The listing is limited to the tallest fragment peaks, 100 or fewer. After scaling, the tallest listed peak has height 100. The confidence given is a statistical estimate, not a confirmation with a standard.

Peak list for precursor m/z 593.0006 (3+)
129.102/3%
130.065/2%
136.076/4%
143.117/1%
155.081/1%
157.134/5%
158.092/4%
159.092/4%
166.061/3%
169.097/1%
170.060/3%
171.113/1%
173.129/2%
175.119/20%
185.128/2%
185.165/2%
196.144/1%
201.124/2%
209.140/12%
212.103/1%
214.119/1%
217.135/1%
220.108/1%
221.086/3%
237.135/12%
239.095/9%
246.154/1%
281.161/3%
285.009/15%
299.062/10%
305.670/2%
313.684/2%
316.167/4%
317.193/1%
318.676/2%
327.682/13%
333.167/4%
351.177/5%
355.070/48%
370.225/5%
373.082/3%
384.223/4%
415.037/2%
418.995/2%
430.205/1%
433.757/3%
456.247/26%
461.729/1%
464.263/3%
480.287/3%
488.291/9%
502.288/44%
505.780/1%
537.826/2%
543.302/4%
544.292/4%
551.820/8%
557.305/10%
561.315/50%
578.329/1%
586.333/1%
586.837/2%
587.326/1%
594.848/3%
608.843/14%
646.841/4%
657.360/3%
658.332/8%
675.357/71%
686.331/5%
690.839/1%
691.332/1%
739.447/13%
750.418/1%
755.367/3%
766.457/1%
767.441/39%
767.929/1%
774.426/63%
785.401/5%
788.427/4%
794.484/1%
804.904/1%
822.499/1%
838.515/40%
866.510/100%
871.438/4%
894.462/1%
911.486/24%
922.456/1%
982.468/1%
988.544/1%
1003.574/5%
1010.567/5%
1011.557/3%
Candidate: ALRDTPLVHVNPFAAR - 0.99
Modified residues: none
Monoisotopic mass: 1775.9795 Da
Mass error: +0.3 ppm
Share of listed intensity explained: 75%
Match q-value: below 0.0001
Organism: Frankia alni
Observed mass: 1775.980 Da
Peaks accounted for:
157.134 → a2
158.092 → y1-17
175.119 → y1
185.128 → b2
209.140 → internal-VH-28
212.103 → internal-NP
214.119 → internal-VN
237.135 → internal-VH
246.154 → y2
281.161 → y5^2
316.167 → internal-PFA
317.193 → y3
318.676 → b6-18^2
327.682 → b6^2
351.177 → internal-HVN
384.223 → b7^2
430.205 → internal-NPFA
433.757 → b8^2
456.247 → y8^2
464.263 → y4
502.288 → b9^2
505.780 → y9^2
544.292 → y5-17
551.820 → b10^2
557.305 → b5
561.315 → y5
587.326 → prec-17^3
608.843 → b11^2
658.332 → y6-17
675.357 → y6
739.447 → a7
750.418 → b7-17
767.441 → b7
774.426 → y7
788.427 → y14-17^2
838.515 → a8
866.510 → b8
894.462 → y8-17
911.486 → y8
1003.574 → b9

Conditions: Species of origin: Frankia alni ACN14a. Proteomic profiling of the nitrogen-fixing actinobacterium Frankia alni ACN14a to define proteins involved in its molecular dialogue with its actinorhizal plant host. Recorded for this sample: strain: ACN14a. Proteins were subjected to digestion with trypsin. MS instrument: Q Exactive.